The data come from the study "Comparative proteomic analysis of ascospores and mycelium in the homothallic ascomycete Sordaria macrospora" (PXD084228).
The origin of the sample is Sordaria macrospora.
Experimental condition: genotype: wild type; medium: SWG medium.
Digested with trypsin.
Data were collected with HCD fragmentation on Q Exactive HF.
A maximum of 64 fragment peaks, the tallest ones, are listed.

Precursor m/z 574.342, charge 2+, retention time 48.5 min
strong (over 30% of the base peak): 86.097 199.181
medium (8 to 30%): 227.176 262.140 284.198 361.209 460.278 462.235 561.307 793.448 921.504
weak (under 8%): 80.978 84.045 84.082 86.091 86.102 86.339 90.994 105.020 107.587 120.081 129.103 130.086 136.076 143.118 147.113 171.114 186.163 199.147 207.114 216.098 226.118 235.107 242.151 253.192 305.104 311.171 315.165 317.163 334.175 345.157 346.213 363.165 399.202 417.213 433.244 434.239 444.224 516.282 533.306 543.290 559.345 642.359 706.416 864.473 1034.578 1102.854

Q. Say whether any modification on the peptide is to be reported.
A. No, none to report.

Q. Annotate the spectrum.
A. 147.113 (y1 +K); 262.140 (y2 +D); 361.209 (y3 +V); 460.278 (y4 +V); 559.345 (y5 +V); 706.416 (y6 +F); 793.448 (y7 +S); 921.504 (y9 +GA); 227.176 (b2 +LL); 284.198 (b3 +G); 129.103 (y1-H2O); 130.086 (y1-NH3); 199.181 (a2); 143.118 (internal-LG-CO); 171.114 (internal-LG); 207.114 (internal-SF-CO); 216.098 (internal-GAS); 235.107 (internal-SF); 242.151 (internal-LGA); 334.175 (internal-SFV); 346.213 (internal-FVV); 363.165 (internal-GASF); 433.244 (internal-SFVV); 84.082 (imm. K-NH3); 86.097 (imm. L/I); 120.081 (imm. F)

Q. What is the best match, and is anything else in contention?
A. LLGASFVVVDK (99%)

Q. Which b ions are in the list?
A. b2 and b3.

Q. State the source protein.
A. Beta-lactamase-related domain-containing protein (SMACR_05655, A0A8S8ZLG5), residues 27 to 37.

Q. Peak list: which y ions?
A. y1, y2, y3, y4, y5, y6, y7 and y9.